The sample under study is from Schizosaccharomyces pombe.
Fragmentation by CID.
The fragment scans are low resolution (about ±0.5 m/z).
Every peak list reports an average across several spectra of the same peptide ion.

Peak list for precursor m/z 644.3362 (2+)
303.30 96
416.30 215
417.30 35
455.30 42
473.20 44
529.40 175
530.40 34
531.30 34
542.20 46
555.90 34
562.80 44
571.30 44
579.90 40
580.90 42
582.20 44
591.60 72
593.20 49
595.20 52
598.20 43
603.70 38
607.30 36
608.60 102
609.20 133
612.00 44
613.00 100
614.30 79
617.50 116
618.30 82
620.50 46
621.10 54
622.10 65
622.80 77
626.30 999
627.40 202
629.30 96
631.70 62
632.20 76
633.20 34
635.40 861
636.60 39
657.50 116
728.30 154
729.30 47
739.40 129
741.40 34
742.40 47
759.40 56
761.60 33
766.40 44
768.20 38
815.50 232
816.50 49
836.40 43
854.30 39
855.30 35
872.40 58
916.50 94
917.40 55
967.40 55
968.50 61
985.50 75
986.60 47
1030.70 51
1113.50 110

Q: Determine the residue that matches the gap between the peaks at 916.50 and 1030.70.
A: It works out to 114.20, which fits asparagine (N) (residue mass 114.04).

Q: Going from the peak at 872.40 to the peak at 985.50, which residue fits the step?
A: The interval measures 113.10 and matches leucine or isoleucine (L/I), residue mass 113.08.

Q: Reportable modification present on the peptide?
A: None.

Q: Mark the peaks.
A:
parent-H2O²⁺	635.40
y(7)	815.50
y(3)	416.30
y(4)	529.40
y(6)	728.30
y(11)²⁺	609.20
y(5)	657.50
b(11)	1113.50
y(2)	303.30
y(8)	916.50
b(7)-NH3	614.30
b(10)	985.50
b(10)-NH3	968.50
b(9)	872.40
b(8)	759.40
y(8) M+1	917.40
y(9)	1030.70
y(7) M+1	816.50
b(10) M+1	986.60
y(6) M+1	729.30
b(8)-NH3	742.40
b(6)-H2O	542.20
b(5)	473.20
b(5)-H2O	455.30
y(3) M+1	417.30
y(4) M+1	530.40
b(8)-H2O	741.40

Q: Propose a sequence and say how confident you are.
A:
1) AGENTSAQLLQR (99%)